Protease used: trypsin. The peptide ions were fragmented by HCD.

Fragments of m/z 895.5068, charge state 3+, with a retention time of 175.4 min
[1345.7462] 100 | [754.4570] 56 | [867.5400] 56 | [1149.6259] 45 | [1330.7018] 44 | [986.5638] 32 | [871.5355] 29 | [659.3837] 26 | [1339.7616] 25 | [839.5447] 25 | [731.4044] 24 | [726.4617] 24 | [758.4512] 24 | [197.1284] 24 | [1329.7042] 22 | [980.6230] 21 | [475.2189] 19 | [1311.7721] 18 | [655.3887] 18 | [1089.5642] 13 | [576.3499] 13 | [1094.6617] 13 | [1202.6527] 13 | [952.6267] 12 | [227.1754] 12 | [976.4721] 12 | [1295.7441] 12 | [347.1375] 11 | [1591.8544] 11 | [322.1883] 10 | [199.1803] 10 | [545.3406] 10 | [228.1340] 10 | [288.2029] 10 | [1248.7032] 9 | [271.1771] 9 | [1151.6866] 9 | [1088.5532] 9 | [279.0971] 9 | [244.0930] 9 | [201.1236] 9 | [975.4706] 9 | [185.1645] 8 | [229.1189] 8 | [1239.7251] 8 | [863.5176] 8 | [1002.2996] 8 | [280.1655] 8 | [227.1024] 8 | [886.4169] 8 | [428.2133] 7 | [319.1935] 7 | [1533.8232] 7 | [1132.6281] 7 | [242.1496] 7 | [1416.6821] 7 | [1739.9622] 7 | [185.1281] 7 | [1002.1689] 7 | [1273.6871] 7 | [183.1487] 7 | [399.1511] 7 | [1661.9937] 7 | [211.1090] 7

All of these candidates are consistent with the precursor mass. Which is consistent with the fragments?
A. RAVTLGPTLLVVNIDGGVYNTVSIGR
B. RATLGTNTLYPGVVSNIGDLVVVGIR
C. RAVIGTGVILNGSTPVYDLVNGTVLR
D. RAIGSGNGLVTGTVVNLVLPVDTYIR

C fits best.

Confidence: 0.99
Fragment matches: 288.2029 [y2], 545.3406 [y5], 659.3837 [y6], 758.4512 [y7], 871.5355 [y8], 986.5638 [y9], 1149.6259 [y10], 1248.7032 [y11], 1345.7462 [y12], 1533.8232 [y14], 655.3887 [b7], 754.4570 [b8], 867.5400 [b9], 980.6230 [b10], 1094.6617 [b11], 1151.6866 [b12], 576.3499 [b12++], 1339.7616 [b14], 271.1771 [y2-NH3], 319.1935 [b7-H2O++], 726.4617 [a8], 839.5447 [a9], 952.6267 [a10], 1311.7721 [a14], 197.1284 [internal PV], 199.1803 [internal IL-CO], 201.1236 [internal TV], 227.1754 [internal IL], 228.1340 [internal LN], 229.1189 [internal DL], 279.0971 [internal YD], 475.2189 [internal PVYD]
Probably co-isolated: SAMGIGALLEDGLGDTIR (2+, m/z 894.96): 347.1375 [b4], 731.4044 [y7], 975.4706 [y9], 1088.5532 [y10], 1329.7042 [y13]